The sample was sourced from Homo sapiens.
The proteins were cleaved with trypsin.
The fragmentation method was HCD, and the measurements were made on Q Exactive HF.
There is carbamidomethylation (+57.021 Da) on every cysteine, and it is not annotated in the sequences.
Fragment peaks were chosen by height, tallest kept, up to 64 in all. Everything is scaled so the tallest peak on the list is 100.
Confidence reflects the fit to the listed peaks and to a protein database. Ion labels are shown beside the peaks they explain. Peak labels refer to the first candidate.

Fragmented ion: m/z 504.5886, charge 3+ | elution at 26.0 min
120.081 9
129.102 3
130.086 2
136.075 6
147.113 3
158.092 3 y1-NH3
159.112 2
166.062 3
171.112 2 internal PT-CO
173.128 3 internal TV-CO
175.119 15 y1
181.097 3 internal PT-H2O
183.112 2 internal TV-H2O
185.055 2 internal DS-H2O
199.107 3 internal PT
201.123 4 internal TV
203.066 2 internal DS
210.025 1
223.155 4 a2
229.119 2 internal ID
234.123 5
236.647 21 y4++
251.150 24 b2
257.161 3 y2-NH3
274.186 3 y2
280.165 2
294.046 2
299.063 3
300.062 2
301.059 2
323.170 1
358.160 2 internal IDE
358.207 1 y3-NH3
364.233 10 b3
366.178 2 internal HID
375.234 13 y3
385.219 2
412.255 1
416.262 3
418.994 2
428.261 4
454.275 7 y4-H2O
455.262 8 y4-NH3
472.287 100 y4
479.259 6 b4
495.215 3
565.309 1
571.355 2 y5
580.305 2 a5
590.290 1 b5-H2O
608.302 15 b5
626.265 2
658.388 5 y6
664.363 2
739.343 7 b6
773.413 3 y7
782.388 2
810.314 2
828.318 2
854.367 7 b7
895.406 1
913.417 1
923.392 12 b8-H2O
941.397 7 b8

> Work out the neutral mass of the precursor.
Subtract 1.00728 from the m/z and multiply the result by 3: 1510.744 Da.

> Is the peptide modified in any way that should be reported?
The answer is no.

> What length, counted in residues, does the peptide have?
13 residues.

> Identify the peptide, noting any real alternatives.
LHIDEMDSVPTVR, 99%

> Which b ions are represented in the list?
b2, b3, b4, b5, b6, b7 and b8.